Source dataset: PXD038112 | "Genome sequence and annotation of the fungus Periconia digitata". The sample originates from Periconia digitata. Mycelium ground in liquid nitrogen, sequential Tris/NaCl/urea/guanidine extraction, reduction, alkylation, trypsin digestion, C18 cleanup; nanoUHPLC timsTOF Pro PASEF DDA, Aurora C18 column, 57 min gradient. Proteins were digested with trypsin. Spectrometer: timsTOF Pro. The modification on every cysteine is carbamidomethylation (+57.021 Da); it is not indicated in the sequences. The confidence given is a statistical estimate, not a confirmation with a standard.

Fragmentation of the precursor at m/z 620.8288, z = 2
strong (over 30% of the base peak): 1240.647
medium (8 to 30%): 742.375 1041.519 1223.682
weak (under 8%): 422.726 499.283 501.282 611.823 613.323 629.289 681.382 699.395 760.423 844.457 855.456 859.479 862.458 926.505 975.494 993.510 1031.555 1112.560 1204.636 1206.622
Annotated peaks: 629.289 [y5], 742.375 [y6], 855.456 [y7], 926.505 [y8], 1041.519 [y9], 1112.560 [y10], 499.283 [b5], 699.395 [b7], 862.458 [b8], 993.510 [b9], 681.382 [b7-H2O], 844.457 [b8-H2O], 422.726 [b8-H2O^2], 975.494 [b9-H2O], 611.823 [precursor-H2O^2], 1240.647 [precursor]
Possible sequences:
  KADAIISYMTK	0.99
Molecular formula: C55H93N13O17S
Calculated mass: 1239.6533 Da
Precursor mass error: -8.3 ppm
Intensity explained: 83%
Bond coverage: 9 of 10
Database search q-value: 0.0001
Protein match: Protein disulfide-isomerase (PDIGIT_LOCUS11602, A0A9W4UND8)
Position in protein: 111-121
Precursor neutral mass: 1239.643 Da
Residues the ladder does not order: T10-K11